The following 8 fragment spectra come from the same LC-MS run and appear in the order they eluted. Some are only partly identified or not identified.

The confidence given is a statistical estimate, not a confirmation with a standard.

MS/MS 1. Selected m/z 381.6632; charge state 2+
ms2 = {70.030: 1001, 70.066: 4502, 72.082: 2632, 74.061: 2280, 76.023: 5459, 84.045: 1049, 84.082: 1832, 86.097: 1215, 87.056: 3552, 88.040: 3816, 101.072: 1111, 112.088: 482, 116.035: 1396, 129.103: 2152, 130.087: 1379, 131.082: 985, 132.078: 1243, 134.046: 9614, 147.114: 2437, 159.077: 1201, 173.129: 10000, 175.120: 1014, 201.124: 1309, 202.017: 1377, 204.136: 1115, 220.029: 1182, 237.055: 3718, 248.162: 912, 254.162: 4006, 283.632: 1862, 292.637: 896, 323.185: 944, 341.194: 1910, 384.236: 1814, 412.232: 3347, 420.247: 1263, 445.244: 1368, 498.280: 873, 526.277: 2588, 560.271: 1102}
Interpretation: RPSANCD [good]
Order not shown by the fragments: R1-P2
Peak identities:
- imm P, 70.066
- imm N, 87.056
- imm D, 88.040
- imm R-17, 112.088
- y1-18, 116.035
- y1, 134.046
- y2, 237.055
- b2, 254.162
- b3-18, 323.185
- b3, 341.194
- a4, 384.236
- b4, 412.232
- a5, 498.280
- b5, 526.277

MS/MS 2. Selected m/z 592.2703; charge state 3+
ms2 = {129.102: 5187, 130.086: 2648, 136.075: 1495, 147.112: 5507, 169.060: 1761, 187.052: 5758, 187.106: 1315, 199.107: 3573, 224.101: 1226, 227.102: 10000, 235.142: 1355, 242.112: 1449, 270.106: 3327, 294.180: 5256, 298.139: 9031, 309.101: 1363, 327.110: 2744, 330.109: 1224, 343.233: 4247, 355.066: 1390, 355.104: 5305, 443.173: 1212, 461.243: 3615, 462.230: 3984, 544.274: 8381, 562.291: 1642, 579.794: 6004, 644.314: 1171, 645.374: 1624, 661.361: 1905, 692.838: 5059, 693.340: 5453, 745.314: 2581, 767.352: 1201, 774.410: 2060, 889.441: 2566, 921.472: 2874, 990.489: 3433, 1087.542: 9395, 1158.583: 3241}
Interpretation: EGTCPEAPTDEC(+71.04)KPVK [fair]
Peak identities:
- y1-18, 129.102
- y1-17, 130.086
- y1, 147.112
- b2-18, 169.060
- PT internal, 199.107
- PE internal, 227.102
- b3-18, 270.106
- PEA internal, 298.139
- CPE internal, 330.109
- y3, 343.233
- PTDE internal, 443.173
- y9(2+), 544.274
- y10(2+), 579.794
- y11(2+), 644.314
- y5, 645.374
- y12(2+), 692.838
- y12(2+)+i, 693.340
- PTDEC(+71.04)K internal, 745.314
- y6, 774.410
- y7, 889.441
- y8, 990.489
- y9, 1087.542
- y10, 1158.583

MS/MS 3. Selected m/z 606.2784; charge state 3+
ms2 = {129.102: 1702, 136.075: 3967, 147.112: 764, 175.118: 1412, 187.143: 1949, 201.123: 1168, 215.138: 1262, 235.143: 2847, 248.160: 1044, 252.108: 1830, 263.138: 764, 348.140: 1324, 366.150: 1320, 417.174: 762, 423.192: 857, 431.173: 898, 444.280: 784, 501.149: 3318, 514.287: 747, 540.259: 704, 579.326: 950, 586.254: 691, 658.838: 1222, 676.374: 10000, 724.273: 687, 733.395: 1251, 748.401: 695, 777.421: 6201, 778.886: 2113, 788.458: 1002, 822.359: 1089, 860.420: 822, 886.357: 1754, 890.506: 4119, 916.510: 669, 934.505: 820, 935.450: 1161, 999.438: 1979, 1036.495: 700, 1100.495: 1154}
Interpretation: HNNC(+31.99)MASHLTPAVYAR [good]
Order not shown by the fragments: H1-N2, M5-S7, A12-A15
Peak identities:
- imm Y, 136.075
- y1, 175.118
- LT-28 internal, 187.143
- LT internal, 215.138
- VY-28 internal, 235.143
- b2, 252.108
- VY internal, 263.138
- b3-18, 348.140
- b3, 366.150
- b4, 501.149
- y9(2+), 514.287
- y5, 579.326
- y12(2+), 658.838
- y6, 676.374
- y7, 777.421
- y8, 890.506

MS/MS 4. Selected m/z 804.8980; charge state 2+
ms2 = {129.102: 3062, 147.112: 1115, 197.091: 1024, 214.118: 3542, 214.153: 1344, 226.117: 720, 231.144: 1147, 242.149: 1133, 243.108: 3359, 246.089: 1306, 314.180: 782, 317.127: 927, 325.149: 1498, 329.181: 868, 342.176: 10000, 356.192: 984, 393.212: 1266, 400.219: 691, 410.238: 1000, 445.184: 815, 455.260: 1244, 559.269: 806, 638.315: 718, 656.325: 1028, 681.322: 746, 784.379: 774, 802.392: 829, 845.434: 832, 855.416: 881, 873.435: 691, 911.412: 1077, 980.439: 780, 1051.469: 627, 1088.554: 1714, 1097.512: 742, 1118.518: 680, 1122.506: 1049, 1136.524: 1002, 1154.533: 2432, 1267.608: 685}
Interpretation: VNQIGSVTESLQAC(+31.99)K [tentative]; VNQIGSVTESIQAC(+31.99)K [speculative]
Peak identities, taking the likeliest candidate:
- y1-18, 129.102
- y1, 147.112
- b2-17, 197.091
- b2, 214.118
- QI-28 internal, 214.153
- QI internal, 242.149
- NQ internal, 243.108
- a3, 314.180
- b3-17, 325.149
- SLQ internal, 329.181
- b3, 342.176
- NQI internal, 356.192
- SLQA internal, 400.219
- b4, 455.260
- y6, 681.322
- y8, 911.412
- y10, 1097.512
- y11-18, 1136.524
- y11, 1154.533
- y12, 1267.608

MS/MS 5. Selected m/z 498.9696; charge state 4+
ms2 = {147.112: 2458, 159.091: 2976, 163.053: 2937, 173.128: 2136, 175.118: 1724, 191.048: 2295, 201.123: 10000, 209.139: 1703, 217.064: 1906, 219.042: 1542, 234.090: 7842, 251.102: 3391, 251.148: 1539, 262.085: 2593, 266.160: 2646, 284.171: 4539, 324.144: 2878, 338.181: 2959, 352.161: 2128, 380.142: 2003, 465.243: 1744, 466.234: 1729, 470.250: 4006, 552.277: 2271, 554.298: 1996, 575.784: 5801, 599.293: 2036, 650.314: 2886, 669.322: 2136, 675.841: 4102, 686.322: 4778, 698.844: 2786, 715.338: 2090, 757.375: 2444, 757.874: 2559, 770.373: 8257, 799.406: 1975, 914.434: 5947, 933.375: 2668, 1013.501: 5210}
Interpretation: SC(+71.04)CDYSLHVDISEWHK [fair]
Peak identities:
- y1, 147.112
- imm W, 159.091
- SL-28 internal, 173.128
- CD-28 internal, 191.048
- SL internal, 201.123
- CD internal, 219.042
- a2, 234.090
- YS internal, 251.102
- LH internal, 251.148
- b2, 262.085
- y2-18, 266.160
- y2, 284.171
- WH internal, 324.144
- SLH internal, 338.181
- HVD internal, 352.161
- LHVD internal, 465.243
- y3, 470.250
- y9(2+), 575.784
- y4, 599.293
- y11(2+), 675.841
- y5, 686.322
- y12(2+), 757.375
- y12(2+)+i, 757.874
- y6, 799.406
- y7, 914.434
- y8, 1013.501

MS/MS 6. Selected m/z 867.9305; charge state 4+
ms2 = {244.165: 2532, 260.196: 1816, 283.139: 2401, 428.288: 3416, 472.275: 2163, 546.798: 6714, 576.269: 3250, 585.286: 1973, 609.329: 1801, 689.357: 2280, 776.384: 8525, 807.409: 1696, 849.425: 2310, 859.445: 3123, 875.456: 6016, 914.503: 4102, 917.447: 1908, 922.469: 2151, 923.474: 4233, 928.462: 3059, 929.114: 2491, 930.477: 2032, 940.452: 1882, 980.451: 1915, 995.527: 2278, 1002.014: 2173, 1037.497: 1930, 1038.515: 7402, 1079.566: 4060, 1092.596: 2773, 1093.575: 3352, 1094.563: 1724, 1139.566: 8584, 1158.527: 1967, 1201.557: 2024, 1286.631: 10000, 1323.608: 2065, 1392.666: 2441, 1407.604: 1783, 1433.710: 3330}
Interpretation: LLQDSGAPDGTLN(+0.98)IIHGQHEAVNFICDHPDIK [tentative]; LLQDSGAPDGTLNIIHGQHEAVNFICDHPDIK isolated at M+1 [tentative]
Peak identities, taking the likeliest candidate:
- y2, 260.196
- y4, 472.275
- y5, 609.329
- y8, 940.452
- y17(2+), 980.451
- b11-18, 1037.497
- y10, 1201.557
- y23(2+), 1286.631
- y25(2+), 1392.666

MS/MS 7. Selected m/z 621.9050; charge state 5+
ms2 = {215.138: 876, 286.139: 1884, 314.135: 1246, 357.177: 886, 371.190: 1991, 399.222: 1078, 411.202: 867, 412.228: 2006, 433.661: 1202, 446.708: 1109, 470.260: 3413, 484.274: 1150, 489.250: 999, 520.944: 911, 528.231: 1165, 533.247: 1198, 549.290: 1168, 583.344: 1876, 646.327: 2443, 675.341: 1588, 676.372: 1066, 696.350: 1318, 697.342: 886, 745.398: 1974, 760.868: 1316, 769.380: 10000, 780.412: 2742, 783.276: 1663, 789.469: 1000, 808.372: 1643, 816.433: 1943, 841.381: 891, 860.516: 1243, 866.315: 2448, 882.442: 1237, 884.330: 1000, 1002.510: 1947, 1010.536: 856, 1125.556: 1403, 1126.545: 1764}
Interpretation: AIVDALPPPCESACTVPTDVDKWFHHQK isolated at M+1 [good]
Order not shown by the fragments: A1-D4, P7-V16, P17-V20, H26-K28
Peak identities:
- VDA internal, 286.139
- PTD internal, 314.135
- b4, 399.222
- y3, 412.228
- b5, 470.260
- PTDVD internal, 528.231
- y4, 549.290
- b6, 583.344
- y5, 696.350
- y12-17(2+), 760.868
- y12(2+), 769.380
- y22(3+), 841.381
- y6, 882.442
- y7, 1010.536
- y8, 1125.556

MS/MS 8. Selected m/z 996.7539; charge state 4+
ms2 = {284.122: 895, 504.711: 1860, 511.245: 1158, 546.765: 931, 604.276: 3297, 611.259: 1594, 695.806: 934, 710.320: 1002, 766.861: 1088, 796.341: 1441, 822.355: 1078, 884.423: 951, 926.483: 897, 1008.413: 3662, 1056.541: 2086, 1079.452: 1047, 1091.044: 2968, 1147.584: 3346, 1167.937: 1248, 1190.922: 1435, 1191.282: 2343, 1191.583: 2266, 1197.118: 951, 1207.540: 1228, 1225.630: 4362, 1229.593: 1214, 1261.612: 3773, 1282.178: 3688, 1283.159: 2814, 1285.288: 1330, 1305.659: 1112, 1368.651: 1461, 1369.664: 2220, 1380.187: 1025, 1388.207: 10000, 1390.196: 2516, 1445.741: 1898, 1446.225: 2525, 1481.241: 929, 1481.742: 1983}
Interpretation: KAPDAGGC(+71.04)LHADPDLGVLCPTGCQLQEALLQQERPIR [speculative]
Peak identities:
- b10(2+), 511.245
- b11(2+), 546.765
- b12(2+), 604.276
- b14(2+), 710.320
- b15(2+), 766.861
- b9, 884.423
- y25(3+), 926.483
- y32(3+), 1167.937
- y33(3+), 1191.583
- b12, 1207.540
- y23(2+), 1283.159
- y25-18(2+), 1380.187

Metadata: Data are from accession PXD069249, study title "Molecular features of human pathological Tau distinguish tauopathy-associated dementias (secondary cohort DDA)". This sample is of Homo sapiens origin. Experimental condition: material: brain tissue, Brodmann area 39; extract: sarkosyl-insoluble fraction; clinical group: progressive supranuclear palsy. enzyme=trypsin. Setup: Q Exactive HF, HCD.